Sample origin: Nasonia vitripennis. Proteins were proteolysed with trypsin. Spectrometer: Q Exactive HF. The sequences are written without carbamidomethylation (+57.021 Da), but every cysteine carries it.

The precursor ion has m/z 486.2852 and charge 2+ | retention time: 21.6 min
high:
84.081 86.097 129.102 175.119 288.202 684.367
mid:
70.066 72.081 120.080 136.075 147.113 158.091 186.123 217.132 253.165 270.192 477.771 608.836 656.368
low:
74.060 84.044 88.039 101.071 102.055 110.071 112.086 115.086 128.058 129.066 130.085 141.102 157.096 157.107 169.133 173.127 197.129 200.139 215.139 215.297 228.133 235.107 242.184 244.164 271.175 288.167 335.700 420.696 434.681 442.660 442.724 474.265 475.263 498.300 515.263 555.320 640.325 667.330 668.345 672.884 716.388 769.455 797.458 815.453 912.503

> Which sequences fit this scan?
{"RVLEGEIR": 0.99}

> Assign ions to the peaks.
175.119	y1
288.202	y2
474.265	y4
716.388	y6
815.453	y7
498.300	b4
555.320	b5
684.367	b6
797.458	b7
157.107	y1-H2O
158.091	y1-NH3
270.192	y2-H2O
271.175	y2-NH3
667.330	b6-NH3
656.368	a6
769.455	a7
477.771	precursor-NH3²⁺
72.081	imm(V)
84.044	imm(E-H2O)
86.097	imm(L/I)
102.055	imm(E)
112.086	imm(R-NH3)

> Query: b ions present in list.
b4, b5, b6 and b7.

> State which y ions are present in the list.
y1, y2, y4, y6 and y7.

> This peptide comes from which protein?
Lipocalin/cytosolic fatty-acid binding domain-containing protein (A0A7M6UFL2), residues 89 to 96 (other genes whose proteins hold it: 1).

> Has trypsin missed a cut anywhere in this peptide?
1 (after R1).